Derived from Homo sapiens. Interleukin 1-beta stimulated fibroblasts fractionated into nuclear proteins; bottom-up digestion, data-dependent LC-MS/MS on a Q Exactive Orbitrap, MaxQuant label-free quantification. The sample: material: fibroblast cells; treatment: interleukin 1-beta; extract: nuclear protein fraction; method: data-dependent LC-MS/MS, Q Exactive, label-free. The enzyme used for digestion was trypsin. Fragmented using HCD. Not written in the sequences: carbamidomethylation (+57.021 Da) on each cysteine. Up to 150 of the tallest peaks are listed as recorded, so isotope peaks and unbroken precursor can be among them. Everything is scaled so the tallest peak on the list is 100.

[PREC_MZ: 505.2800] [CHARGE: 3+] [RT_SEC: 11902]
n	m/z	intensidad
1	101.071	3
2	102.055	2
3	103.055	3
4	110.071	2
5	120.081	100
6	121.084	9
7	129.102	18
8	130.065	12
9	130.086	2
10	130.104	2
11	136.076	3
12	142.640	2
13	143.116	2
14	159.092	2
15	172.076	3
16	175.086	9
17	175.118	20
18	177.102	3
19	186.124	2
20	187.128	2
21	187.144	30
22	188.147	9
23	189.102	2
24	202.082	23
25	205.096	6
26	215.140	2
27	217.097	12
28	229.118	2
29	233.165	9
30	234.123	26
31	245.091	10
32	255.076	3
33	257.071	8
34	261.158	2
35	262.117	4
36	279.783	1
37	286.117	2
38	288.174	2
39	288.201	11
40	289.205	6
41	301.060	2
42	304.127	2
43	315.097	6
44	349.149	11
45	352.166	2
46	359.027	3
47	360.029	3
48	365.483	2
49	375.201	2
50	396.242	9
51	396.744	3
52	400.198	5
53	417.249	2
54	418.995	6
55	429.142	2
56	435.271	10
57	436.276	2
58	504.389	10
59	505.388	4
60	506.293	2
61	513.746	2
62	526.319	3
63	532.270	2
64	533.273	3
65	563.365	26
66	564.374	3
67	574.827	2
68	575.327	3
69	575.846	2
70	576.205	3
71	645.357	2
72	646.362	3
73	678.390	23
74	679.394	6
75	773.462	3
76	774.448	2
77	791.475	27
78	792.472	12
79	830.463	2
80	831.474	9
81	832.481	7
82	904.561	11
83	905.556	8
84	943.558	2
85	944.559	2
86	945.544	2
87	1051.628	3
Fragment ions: 175.118 -> y1; 288.201 -> y2; 435.271 -> y3; 563.365 -> y4; 678.390 -> y5; 791.475 -> y6; 396.242 -> y6 2+; 904.561 -> y7; 1051.628 -> y8; 526.319 -> y8 2+; 262.117 -> b2; 349.149 -> b3; 773.462 -> y6-H2O; 774.448 -> y6-NH3; 574.827 -> y9-NH3 2+; 245.091 -> b2-NH3; 234.123 -> a2; 202.082 -> internal SN; 229.118 -> internal LD; 233.165 -> internal FI-CO; 261.158 -> internal FI; 375.201 -> internal NFI; 120.081 -> F immonium; 121.084 -> F immonium isotope; 396.744 -> y6 2+ isotope; 436.276 -> y3 isotope; 575.327 -> y9-NH3 2+ isotope; 679.394 -> y5 isotope; 792.472 -> y6 isotope
Best match: NFSNFILDKFLR (strong, 90%)
PTMs: none; Calculated mass: 1512.8089 Da; Error: +6.1 ppm; Matched intensity: 59%; Cleavages seen: 10 of 11; Taxon: Homo sapiens; Observed mass: 1512.818 Da